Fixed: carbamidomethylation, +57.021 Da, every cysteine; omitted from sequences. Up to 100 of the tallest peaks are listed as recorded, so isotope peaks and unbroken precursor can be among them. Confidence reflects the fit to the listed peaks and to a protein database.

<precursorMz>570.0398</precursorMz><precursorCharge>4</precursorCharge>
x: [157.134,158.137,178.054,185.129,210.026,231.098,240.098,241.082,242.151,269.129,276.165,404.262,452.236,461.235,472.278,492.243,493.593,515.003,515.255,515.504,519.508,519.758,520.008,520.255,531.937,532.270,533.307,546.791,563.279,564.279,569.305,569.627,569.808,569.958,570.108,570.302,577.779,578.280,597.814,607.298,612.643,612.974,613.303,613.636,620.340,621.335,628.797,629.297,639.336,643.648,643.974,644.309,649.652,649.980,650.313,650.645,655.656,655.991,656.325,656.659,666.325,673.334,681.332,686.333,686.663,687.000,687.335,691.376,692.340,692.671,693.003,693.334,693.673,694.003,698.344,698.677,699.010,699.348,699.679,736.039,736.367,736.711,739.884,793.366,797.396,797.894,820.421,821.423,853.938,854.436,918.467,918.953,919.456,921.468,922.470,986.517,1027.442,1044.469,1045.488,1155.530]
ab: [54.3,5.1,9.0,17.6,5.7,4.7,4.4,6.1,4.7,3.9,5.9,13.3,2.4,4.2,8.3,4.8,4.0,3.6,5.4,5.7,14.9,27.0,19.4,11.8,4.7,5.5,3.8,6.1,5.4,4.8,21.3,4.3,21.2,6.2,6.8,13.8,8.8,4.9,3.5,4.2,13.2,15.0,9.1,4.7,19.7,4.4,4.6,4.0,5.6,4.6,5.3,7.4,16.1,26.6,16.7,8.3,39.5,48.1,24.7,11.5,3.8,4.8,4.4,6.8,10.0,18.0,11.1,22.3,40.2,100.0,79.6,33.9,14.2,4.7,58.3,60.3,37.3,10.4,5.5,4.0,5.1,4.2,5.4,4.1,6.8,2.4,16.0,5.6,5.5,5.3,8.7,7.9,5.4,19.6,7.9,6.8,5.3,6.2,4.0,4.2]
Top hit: ALQEEIDRESGKTEASETRK - 0.99
Mods: none
Calculated monoisotopic mass: 2276.1244 Da
Precursor error: +2.5 ppm
Explained intensity: 45%
Bonds covered: 13 of 19
Source protein: Lysine-rich nucleolar protein 1 (KNOP1, Q1ED39)
Precursor neutral mass: 2276.130 Da
Labelled peaks: 157.13 is a2 | 158.14 is a2+i | 185.13 is b2 | 404.26 is y3 | 452.24 is y8-18^2 | 461.24 is y8^2 | 493.59 is y13^3 | 531.94 is y14^3 | 532.27 is y14^3+i | 533.31 is y4 | 577.78 is b10-17^2 | 578.28 is b10-17^2+i | 612.64 is y16^3 | 612.97 is y16^3+i | 613.30 is y16^3+2i | 613.64 is y16^3+3i | 620.34 is y5 | 655.66 is y17^3 | 655.99 is y17^3+i | 656.33 is y17^3+2i | 656.66 is y17^3+3i | 691.38 is y6 | 698.34 is y18^3 | 698.68 is y18^3+i | 699.01 is y18^3+2i | 699.35 is y18^3+3i | 736.04 is y19^3 | 736.37 is y19^3+i | 739.88 is y13^2 | 797.40 is y14^2 | 797.89 is y14^2+i | 820.42 is y7 | 821.42 is y7+i | 853.94 is y15^2 | 854.44 is y15^2+i | 918.47 is y16^2 | 921.47 is y8 | 922.47 is y8+i

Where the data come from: Source organism: Homo sapiens. The sample: treatment: SP1 motif DNA; method: label-free; reduction/alkylation: DTT and iodoacetamide. Proteolysis was carried out with trypsin. MS2 fragmentation method: HCD.